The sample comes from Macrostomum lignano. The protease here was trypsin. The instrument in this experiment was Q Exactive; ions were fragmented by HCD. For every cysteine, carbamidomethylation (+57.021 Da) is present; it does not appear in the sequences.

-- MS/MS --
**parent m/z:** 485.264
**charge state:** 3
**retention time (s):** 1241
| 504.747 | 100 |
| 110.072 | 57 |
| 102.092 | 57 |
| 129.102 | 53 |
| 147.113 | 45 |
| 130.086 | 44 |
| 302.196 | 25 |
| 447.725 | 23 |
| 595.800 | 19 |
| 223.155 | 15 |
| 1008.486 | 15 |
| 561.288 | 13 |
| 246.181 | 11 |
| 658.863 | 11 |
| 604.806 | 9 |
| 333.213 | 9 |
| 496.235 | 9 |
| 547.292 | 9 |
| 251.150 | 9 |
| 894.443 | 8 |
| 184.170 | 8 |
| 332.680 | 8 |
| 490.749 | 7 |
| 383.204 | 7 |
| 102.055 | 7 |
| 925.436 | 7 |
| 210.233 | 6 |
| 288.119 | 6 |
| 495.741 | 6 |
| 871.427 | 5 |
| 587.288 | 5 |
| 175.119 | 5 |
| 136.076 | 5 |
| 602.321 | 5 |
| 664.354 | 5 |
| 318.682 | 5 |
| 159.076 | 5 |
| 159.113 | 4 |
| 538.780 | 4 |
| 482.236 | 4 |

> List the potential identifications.
HIRQETENISVK 99%

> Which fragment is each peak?
102.055 -> Imm-E | 110.072 -> Imm-H | 129.102 -> y1-H2O | 130.086 -> y1-NH3 | 147.113 -> y1 | 223.155 -> a2 | 246.181 -> y2 | 251.150 -> b2 | 332.680 -> b5++ | 333.213 -> y3 | 383.204 -> b6++ | 447.725 -> b7++ | 495.741 -> b8-H2O++ | 496.235 -> b8-NH3++ | 504.747 -> b8++ | 561.288 -> b9++ | 595.800 -> b10-H2O++ | 602.321 -> y10++ | 604.806 -> b10++ | 658.863 -> y11++ | 664.354 -> b5 | 894.443 -> b7 | 1008.486 -> b8

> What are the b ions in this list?
b2, b5, b6, b7, b8, b9 and b10.

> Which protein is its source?
Uncharacterized protein (BOX15_Mlig025292g1, A0A267EGT8), residues 92 to 103; number of other genes with the same peptide: 1.

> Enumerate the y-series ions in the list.
y1, y2, y3, y10 and y11.

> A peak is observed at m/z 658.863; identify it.
mz=658.863; ion=y11++; description=the last 11 residues (IRQETENISVK), charge 2+